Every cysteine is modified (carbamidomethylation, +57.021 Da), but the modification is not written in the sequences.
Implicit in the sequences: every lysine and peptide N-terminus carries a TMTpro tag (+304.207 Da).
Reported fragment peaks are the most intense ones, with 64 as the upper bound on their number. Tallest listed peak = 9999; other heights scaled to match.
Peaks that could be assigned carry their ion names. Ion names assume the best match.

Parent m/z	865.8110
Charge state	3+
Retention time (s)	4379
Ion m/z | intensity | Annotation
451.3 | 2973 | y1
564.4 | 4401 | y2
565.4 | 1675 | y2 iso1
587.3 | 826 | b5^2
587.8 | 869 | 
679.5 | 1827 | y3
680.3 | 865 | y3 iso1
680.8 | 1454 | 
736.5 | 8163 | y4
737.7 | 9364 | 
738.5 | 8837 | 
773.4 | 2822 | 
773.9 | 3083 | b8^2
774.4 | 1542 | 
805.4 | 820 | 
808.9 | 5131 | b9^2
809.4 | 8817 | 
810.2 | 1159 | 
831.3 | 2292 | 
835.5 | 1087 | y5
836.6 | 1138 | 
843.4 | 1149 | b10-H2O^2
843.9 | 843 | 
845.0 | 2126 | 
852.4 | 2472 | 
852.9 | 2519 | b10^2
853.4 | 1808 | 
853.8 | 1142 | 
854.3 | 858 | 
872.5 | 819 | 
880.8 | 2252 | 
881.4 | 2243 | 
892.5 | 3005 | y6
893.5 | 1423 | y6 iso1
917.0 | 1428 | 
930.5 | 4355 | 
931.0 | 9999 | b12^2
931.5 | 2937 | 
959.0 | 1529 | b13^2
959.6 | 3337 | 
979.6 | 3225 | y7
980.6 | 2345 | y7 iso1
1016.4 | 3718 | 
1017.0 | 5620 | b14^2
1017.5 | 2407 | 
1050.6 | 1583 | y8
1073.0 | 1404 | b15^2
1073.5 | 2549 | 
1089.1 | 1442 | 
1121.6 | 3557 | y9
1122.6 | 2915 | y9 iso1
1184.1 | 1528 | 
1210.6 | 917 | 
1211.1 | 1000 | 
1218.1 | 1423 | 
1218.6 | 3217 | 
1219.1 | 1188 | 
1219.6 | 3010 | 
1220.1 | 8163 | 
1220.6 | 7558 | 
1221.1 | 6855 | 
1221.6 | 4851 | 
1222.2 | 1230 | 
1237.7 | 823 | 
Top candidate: DKYGTWDAASGVGDLK
P(correct): 99%
Mods: only the fixed ones | Theoretical neutral mass: 2594.4162 Da | Intensity explained: 37% | Bond coverage: 10 of 15 | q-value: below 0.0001 | Source protein: D-alanyl-D-alanine carboxypeptidase (KY5_2768c, A0A291Q8D9) | Residues: 68-83 | Organism: Streptomyces formicae | Observed mass: 2594.411 Da

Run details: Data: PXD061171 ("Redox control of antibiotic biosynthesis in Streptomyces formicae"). Organism of origin: Streptomyces formicae. The sample: material: whole-cell biomass; medium: SFM agar; time: 5 days growth. Proteins were cut into peptides with trypsin. Note that the data were acquired on Orbitrap Eclipse with CID fragmentation. MS2 resolution: low (0.5 m/z tolerance).